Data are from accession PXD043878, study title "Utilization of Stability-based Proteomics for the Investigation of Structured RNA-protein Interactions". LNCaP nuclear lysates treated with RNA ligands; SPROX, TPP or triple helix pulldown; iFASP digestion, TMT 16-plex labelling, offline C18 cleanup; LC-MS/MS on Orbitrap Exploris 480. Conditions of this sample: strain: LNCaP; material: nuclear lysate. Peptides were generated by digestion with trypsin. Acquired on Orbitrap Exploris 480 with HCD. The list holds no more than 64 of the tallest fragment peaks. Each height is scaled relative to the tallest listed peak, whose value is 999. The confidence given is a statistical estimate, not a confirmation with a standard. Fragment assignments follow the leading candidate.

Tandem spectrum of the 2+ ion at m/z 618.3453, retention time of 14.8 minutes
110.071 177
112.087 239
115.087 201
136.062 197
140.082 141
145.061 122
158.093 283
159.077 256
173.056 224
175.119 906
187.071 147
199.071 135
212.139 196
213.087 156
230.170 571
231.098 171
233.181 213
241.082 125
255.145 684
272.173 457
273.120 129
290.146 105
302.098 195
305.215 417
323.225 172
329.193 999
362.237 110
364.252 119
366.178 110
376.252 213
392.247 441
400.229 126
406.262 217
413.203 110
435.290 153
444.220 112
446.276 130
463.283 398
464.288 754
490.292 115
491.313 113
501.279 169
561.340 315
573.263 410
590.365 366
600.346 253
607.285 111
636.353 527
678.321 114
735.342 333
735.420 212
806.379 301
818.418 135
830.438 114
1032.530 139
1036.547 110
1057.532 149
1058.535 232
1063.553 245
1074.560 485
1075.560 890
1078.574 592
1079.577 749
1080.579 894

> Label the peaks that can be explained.
175.119: y1 +R, 272.173: y2 +P, 400.229: y3 +Q, 501.279: y4 +T, 600.346: y5 +V, 830.438: y7 +TE, 406.262: b1 +[TMTpro]-T, 636.353: b3 +TE, 735.420: b4 +V, 158.093: y1-NH3, 255.145: y2-NH3, 112.087: immonium R-NH3, 305.215: cleaved tag

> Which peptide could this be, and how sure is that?
1. [TMTpro]-TTEVTQPR [0.99]